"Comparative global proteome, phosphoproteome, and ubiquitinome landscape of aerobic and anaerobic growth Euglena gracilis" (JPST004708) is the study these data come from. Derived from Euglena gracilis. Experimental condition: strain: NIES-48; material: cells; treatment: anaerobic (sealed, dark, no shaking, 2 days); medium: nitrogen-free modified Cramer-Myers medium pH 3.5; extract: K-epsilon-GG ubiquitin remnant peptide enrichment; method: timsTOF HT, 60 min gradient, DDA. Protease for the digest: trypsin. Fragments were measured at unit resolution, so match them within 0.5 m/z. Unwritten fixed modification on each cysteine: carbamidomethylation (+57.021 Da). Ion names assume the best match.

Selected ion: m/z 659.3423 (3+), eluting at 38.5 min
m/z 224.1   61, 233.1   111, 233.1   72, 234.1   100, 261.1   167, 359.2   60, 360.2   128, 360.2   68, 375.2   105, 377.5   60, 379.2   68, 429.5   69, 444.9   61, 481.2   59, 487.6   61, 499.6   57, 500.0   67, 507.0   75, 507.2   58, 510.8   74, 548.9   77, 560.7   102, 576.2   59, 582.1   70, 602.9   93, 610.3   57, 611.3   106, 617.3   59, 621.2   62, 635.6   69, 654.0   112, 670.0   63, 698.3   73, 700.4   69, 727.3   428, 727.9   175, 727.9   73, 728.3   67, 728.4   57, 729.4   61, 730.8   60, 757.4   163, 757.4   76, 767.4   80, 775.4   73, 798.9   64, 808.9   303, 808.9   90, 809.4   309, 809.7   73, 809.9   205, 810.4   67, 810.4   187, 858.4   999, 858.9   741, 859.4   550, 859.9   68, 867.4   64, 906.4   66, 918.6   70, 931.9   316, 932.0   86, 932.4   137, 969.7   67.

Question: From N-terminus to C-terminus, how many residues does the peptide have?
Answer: 17 residues long.

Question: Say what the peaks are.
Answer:
  858.9 y15++
  727.3 y13++
  931.9 y16++
  809.4 y14++
  261.1 b2
  757.4 y7
  360.2 b3
  233.1 a2
  375.2 y3
  560.7 b9++
  670.0 y12++

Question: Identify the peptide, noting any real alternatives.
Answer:
- LFVYDNRPDVPGVELDK | 0.99

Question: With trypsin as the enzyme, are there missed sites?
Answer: None were missed.

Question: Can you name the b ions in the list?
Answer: b2, b3 and b9.